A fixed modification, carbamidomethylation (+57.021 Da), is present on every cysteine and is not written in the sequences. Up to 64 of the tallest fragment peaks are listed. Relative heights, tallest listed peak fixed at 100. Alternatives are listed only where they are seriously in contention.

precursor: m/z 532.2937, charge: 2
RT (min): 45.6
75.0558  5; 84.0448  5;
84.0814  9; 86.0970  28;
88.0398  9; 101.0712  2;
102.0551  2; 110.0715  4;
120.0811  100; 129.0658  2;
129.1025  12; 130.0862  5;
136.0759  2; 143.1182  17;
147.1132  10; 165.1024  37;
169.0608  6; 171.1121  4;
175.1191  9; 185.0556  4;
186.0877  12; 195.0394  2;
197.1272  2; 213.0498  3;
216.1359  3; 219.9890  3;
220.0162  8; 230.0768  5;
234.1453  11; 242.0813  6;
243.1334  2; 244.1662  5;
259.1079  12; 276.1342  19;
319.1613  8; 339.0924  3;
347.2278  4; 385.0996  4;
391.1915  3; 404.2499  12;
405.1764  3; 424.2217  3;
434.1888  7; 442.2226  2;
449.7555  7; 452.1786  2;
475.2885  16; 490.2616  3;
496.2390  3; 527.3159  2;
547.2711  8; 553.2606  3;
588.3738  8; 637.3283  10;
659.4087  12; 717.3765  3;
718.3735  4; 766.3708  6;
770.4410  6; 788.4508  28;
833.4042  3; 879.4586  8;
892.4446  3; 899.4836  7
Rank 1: FQEALAGLSK (confidence 99%)
Modifications: none
Chemical formula: C48H78N12O15
Calculated monoisotopic mass: 1062.5710 Da
Precursor mass error: +1.8 ppm
Explained intensity: 62%
Cleavages seen: 8 of 9
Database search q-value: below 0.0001
Neutral mass: 1062.573 Da
Peak labels:
84.0448: immonium E-H2O
84.0814: immonium K-NH3
86.0970: immonium L/I
101.0712: immonium Q
102.0551: immonium E
120.0811: immonium F
129.0658: int. AG
129.1025: y1-H2O+
130.0862: y1-NH3+
143.1182: int. GL-CO
147.1132: y1+
171.1121: int. GL
216.1359: y2-H2O+
234.1453: y2+
259.1079: b2-NH3+
276.1342: b2+
347.2278: y3+
404.2499: y4+
405.1764: b3+
449.7555: y9-H2O++
475.2885: y5+
588.3738: y6+
659.4087: y7+
770.4410: y8-H2O+
788.4508: y8+
899.4836: y9-NH3+

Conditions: Species: Drosophila melanogaster. Experimental condition: material: flight muscle. Proteolysis was carried out with trypsin. Fragmentation by HCD; spectra measured on Q Exactive HF.